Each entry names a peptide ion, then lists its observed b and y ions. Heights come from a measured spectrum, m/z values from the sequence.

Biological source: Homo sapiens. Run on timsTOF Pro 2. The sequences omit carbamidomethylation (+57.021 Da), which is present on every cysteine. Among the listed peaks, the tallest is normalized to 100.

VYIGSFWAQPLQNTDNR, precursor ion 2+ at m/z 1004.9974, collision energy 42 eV
263.139	45	b(2)
289.162	26	y(2)
404.189	8	y(3)
433.245	8	b(4)
505.237	17	y(4)
520.277	45	b(5)
619.279	34	y(5)
667.345	20	b(6)
747.338	15	y(6)
853.424	36	b(7)
924.461	24	b(8)
957.475	100	y(8)
1052.520	34	b(9)
1085.533	18	y(9)
1156.571	20	y(10)
1342.650	33	y(11)
1390.715	23	b(12)
1489.718	8	y(12)
1504.758	18	b(13)
1576.750	9	y(13)
1633.772	8	y(14)

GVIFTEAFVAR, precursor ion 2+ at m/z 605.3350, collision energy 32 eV
270.181	100	b(3)
345.224	22	y(3)
492.293	18	y(4)
518.297	9	b(5)
563.330	31	y(5)
692.373	43	y(6)
718.377	11	b(7)
793.420	36	y(7)
940.489	48	y(8)
1053.573	41	y(9)

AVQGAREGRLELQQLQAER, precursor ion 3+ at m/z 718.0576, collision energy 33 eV
375.199	57	y(3)
463.252	29	b(9)++
503.257	41	y(4)
584.315	72	b(11)++
616.341	48	y(5)
640.857	63	b(12)++
712.374	12	b(7)
720.900	12	y(12)++
744.400	33	y(6)
768.916	12	b(14)++
785.421	47	y(13)++
872.458	39	y(7)
889.487	100	b(16)++
925.006	76	b(17)++
985.543	13	y(8)
989.527	27	b(18)++
991.530	17	y(17)++
1114.585	13	y(9)
1227.669	24	y(10)

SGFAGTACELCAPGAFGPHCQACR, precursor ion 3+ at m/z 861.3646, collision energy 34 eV
420.188	21	b(5)
521.235	21	b(6)
534.245	87	y(4)
679.298	73	y(12)++
752.303	56	b(8)
851.374	21	y(15)++
915.895	46	y(16)++
928.388	67	y(7)
1031.429	19	y(18)++
1081.953	21	y(19)++
1110.464	25	y(20)++
1357.589	100	y(12)

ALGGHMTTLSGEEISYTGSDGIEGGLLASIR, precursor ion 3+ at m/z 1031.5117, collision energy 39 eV
288.203	39	y(2)
375.235	69	y(3)
446.272	61	y(4)
514.809	33	y(10)++
559.356	37	y(5)
567.271	7	b(6)
600.833	25	y(12)++
642.798	100	b(13)++
644.349	9	y(13)++
672.440	24	y(6)
672.859	7	y(14)++
699.340	41	b(14)++
723.383	15	y(15)++
729.462	24	y(7)
742.856	27	b(15)++
769.366	18	b(8)
786.483	43	y(8)
804.915	41	y(16)++
848.431	37	y(17)++
874.912	16	b(17)++
882.450	30	b(9)
903.422	24	b(18)++
915.526	33	y(9)
946.938	38	b(19)++
969.482	9	b(10)
969.494	43	y(19)++
1026.504	21	b(11)
1028.610	39	y(10)
1032.963	34	b(21)++
1034.016	30	y(20)++
1085.631	28	y(11)
1089.505	16	b(22)++
1154.026	30	b(23)++
1155.546	50	b(12)
1182.537	36	b(24)++
1200.658	30	y(12)
1211.047	34	b(25)++
1267.589	17	b(26)++
1284.589	7	b(13)
1287.690	29	y(13)
1324.131	19	b(27)++
1344.712	43	y(14)
1359.650	27	b(28)++
1397.673	8	b(14)
1397.682	34	y(27)++
1445.759	16	y(15)
1484.705	30	b(15)
1608.823	19	y(16)
1647.768	7	b(16)
1695.855	7	y(17)

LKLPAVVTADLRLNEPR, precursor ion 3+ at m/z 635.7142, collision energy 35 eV
242.186	70	b(2)
272.172	96	y(2)
355.270	30	b(3)
449.267	100	y(7)++
515.257	72	y(4)
727.410	71	y(13)++
775.936	84	y(14)++
832.478	39	y(15)++
893.582	28	b(9)

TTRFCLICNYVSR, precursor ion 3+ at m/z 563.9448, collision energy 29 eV
262.151	26	y(2)
333.655	40	b(5)++
359.204	16	b(3)
361.219	20	y(3)
390.197	43	b(6)++
399.682	29	y(6)++
446.739	76	b(7)++
456.224	9	y(7)++
506.272	16	b(4)
524.283	59	y(4)
638.326	51	y(5)
666.303	48	b(5)
666.315	34	y(10)++
779.387	40	b(6)
798.356	100	y(6)
892.471	9	b(7)
911.440	21	y(7)
1166.545	7	b(9)

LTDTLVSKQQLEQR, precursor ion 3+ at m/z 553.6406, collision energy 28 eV
330.166	58	b(3)
431.214	54	b(4)
432.220	36	y(3)
465.262	91	y(7)++
508.778	97	y(8)++
545.304	30	y(4)
558.312	100	y(9)++
614.854	45	y(10)++
665.378	14	y(11)++
673.363	38	y(5)
722.891	91	y(12)++
773.415	96	y(13)++
801.421	76	y(6)
929.516	34	y(7)
1016.548	62	y(8)
1115.617	39	y(9)
1228.701	15	y(10)

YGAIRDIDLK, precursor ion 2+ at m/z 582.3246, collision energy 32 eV
221.092	13	b(2)
260.197	24	y(2)
292.129	7	b(3)
375.224	20	y(3)
405.213	8	b(4)
488.308	13	y(4)
561.314	14	b(5)
603.335	11	y(5)
676.341	23	b(6)
759.436	15	y(6)
789.425	16	b(7)
904.452	100	b(8)
943.557	6	y(8)
1000.579	8	y(9)
1017.536	9	b(9)

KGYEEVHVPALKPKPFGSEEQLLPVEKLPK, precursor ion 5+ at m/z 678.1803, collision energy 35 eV
244.166	63	y(2)
357.250	38	y(3)
405.758	39	y(7)++
422.203	85	b(7)++
471.738	56	b(8)++
485.345	12	y(4)
520.264	59	b(9)++
555.783	33	b(10)++
607.272	11	b(5)
612.325	34	b(11)++
614.387	55	y(5)
676.372	47	b(12)++
706.341	59	b(6)
713.456	11	y(6)
755.430	30	y(13)++
810.508	100	y(7)
843.400	23	b(7)
906.001	60	y(16)++
923.592	23	y(8)
942.468	35	b(8)
983.033	42	b(18)++
1039.521	22	b(9)
1047.555	33	b(19)++
1112.076	28	b(20)++
1176.105	21	b(21)++

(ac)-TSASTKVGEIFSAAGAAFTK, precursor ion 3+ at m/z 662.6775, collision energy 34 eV
302.135	50	b(3)
466.266	23	y(4)
537.303	57	y(5)
594.325	57	y(6)
665.362	100	y(7)
717.378	27	b(7)
736.399	27	y(8)
774.399	23	b(8)
903.442	27	b(9)
970.499	80	y(10)

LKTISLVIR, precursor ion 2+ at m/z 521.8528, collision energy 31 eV
288.203	39	y(2)
343.234	40	b(3)
456.318	29	b(4)
500.355	15	y(4)
587.388	52	y(5)
700.472	42	y(6)
801.519	100	y(7)
929.614	18	y(8)

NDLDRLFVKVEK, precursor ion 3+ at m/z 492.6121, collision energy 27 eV
276.155	90	y(2)
375.224	54	y(3)
375.231	77	y(6)++
503.319	62	y(4)
567.338	100	y(9)++
681.393	44	y(11)++
727.373	60	b(6)
749.456	79	y(6)